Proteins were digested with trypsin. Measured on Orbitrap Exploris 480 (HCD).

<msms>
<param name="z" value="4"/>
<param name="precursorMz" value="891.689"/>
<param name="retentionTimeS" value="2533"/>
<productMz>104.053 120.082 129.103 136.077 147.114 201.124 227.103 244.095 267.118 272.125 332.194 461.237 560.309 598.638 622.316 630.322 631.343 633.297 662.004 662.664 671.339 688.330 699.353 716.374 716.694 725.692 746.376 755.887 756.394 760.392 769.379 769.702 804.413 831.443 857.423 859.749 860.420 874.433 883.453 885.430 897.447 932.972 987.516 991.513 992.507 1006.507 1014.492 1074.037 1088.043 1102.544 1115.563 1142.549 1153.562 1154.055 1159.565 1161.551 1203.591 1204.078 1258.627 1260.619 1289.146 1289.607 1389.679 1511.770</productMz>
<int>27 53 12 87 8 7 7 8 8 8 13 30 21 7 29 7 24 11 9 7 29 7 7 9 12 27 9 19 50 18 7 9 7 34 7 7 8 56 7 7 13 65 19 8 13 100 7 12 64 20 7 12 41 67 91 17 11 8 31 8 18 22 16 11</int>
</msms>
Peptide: GFREIIDGKHDELPEGAFYMVGDINEAVENAK
Estimated confidence: very strong, 99%
Modifications: none
Calculated mass: 3562.7038 Da
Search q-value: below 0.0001
Source protein: ATP synthase subunit beta (atpD, A0A4P6I4U9)
Neutral mass: 3562.727 Da
Residues the ladder does not order: G1-D7, G8-E12, E15-G16, N30-A31
Labelled peaks:
147.114  y1
332.194  y3
461.237  y4
560.309  y5
631.343  y6
760.392  y7
874.433  y8
987.516  y9
1102.544  y10
1159.565  y11
1258.627  y12
1389.679  y13
831.443  b7
699.353  b12++
755.887  b13++
804.413  b14++
897.447  b16++
598.638  b16+++
932.972  b17++
622.316  b17+++
1006.507  b18++
671.339  b18+++
1088.043  b19++
725.692  b19+++
1153.562  b20++
769.379  b20+++
859.749  b23+++
129.103  y1-H2O
201.124  y2-NH3
1142.549  y11-NH3
860.420  b15-NH3++
227.103  internal PE
244.095  internal NE
272.125  internal VGD
104.053  immonium M
120.082  immonium F
136.077  immonium Y
1154.055  b20++ M+1